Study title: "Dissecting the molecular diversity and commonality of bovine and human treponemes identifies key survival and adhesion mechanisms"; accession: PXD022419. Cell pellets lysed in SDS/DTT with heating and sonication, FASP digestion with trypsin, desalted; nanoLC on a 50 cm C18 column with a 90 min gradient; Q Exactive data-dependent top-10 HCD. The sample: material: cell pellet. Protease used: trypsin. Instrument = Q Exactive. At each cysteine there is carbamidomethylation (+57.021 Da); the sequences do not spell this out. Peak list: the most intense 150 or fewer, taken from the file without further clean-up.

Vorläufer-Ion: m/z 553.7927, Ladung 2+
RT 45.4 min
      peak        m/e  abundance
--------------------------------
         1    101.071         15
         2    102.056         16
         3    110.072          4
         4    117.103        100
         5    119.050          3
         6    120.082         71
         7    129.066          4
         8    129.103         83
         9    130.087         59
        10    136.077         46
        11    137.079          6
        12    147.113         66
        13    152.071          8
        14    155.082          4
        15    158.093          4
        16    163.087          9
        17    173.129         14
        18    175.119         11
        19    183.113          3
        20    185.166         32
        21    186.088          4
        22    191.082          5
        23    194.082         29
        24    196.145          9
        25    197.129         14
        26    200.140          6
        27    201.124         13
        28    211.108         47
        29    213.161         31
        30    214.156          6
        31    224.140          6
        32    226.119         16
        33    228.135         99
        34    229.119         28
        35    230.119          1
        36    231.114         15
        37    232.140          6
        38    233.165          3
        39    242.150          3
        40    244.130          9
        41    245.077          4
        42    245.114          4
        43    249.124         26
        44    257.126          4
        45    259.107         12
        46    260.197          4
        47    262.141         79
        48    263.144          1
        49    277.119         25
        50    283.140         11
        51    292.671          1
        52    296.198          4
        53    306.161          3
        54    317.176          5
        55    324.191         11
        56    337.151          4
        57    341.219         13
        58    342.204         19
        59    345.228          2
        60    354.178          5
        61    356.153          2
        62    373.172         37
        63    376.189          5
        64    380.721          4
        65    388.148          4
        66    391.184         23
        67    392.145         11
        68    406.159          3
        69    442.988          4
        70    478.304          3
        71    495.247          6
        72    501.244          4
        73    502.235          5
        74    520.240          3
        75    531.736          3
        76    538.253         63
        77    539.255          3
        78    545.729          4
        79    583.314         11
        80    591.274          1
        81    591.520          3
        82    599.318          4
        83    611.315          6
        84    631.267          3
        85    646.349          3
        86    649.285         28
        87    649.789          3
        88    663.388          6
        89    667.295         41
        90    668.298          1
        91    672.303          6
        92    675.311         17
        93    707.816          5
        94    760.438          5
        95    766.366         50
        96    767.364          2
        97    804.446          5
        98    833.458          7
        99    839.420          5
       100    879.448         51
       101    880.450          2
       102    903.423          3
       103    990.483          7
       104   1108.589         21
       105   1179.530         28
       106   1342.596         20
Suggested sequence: VQLVEFEDK - high
Monoisotopic mass: 1105.5655 Da
Precursor mass error: +4.8 ppm
Intensity explained: 67%
Neutral mass: 1105.571 Da
Order not shown by the fragments: V1-Q2
Peak assignments: immonium Q (101.07), immonium E (102.06), immonium F (120.08), y1-H2O (129.10), y1-NH3 (130.09), y1 (147.11), internal LV-CO (185.17), a2 (200.14), internal VE-CO (201.12), b2-NH3 (211.11), internal LV (213.16), internal QL-CO (214.16), b2 (228.14), internal VE (229.12), internal QL (242.15), y2-H2O (244.13), internal ED (245.08), y2-NH3 (245.11), internal EF-CO (249.12), internal EF-H2O (259.11), y2 (262.14), y2 13C (263.14), internal EF (277.12), b3-NH3 (324.19), b3 (341.22), internal LVE (342.20), y3-H2O (373.17), internal VEF (376.19), internal EFE-H2O (388.15), y3 (391.18), internal FED (392.15), internal EFE (406.16), y8-H2O++ (495.25), y4-H2O (520.24), y4 (538.25), y4 13C (539.26), y5-H2O (649.29), y5 (667.30), y5 13C (668.30), y6 (766.37), y6 13C (767.36), y7 (879.45), y7 13C (880.45), y8-NH3 (990.48)